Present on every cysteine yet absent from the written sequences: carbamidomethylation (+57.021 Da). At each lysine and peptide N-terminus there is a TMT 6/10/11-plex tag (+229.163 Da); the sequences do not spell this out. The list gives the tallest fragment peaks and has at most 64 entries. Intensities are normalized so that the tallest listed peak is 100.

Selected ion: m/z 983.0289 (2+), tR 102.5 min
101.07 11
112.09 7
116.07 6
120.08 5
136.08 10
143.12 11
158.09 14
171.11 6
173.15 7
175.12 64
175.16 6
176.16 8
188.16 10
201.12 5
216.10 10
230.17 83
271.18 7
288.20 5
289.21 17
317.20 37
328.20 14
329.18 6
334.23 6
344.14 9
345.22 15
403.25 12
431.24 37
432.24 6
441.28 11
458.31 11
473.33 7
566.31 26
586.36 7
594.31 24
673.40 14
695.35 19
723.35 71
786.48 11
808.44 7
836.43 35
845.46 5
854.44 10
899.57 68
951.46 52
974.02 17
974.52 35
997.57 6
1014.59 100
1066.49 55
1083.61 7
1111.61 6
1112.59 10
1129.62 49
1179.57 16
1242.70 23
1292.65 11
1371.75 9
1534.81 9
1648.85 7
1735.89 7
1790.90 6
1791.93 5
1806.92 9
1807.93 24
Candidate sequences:
  SNYELN[+0.9840]DILSQLGIR (confident, 99%)
PTMs: deamidation on N6
Calculated monoisotopic mass: 1964.0418 Da
Precursor error: +0.8 ppm
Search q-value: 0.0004
Precursor neutral mass: 1964.043 Da
Residues whose order the peaks leave open: none
Peaks accounted for:
  101.07 immonium Q
  112.09 immonium R-NH3
  136.08 immonium Y
  143.12 internal-LG-CO
  158.09 y1-NH3
  171.11 internal-LG
  175.12 y1
  201.12 internal-LS
  216.10 internal-SQ
  230.17 intact tag
  271.18 y2-NH3
  288.20 y2
  289.21 a1
  317.20 b1
  328.20 y3-NH3
  329.18 internal-LSQ
  344.14 internal-LN[+0.9840]D
  345.22 y3
  403.25 a2
  431.24 b2
  441.28 y4-NH3
  458.31 y4
  566.31 a3
  586.36 y5
  594.31 b3
  673.40 y6
  695.35 a4
  723.35 b4
  786.48 y7
  808.44 a5
  836.43 b5
  899.57 y8
  951.46 b6
  974.02 parent-H2O++
  974.52 parent-NH3++
  997.57 y9-NH3
  1014.59 y9
  1066.49 b7
  1111.61 y10-H2O
  1112.59 y10-NH3
  1129.62 y10
  1179.57 b8
  1242.70 y11
  1292.65 b9
  1371.75 y12
  1534.81 y13
  1648.85 y14

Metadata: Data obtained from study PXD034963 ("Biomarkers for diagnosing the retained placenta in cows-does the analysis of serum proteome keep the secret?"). Material from Bos taurus was analysed. The study asked whether the serum proteome of dairy cows reveals biomarkers of retained placenta. Serum collected 12-24 h after calving from 9 cows with retained placenta and 6 with physiologic puerperium was compared by TMT-labelled LC-MS/MS, with each run holding five samples plus a pooled internal standard. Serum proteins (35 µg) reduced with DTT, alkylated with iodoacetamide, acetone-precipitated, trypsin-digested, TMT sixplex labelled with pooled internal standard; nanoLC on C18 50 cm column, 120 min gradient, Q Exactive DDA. Sample details: material: serum; time: 12-24 h after calving; mixed groups: retained placenta and physiologic puerperium samples plus pooled internal standard. Proteolysis was carried out with trypsin. Instrument used: Q Exactive.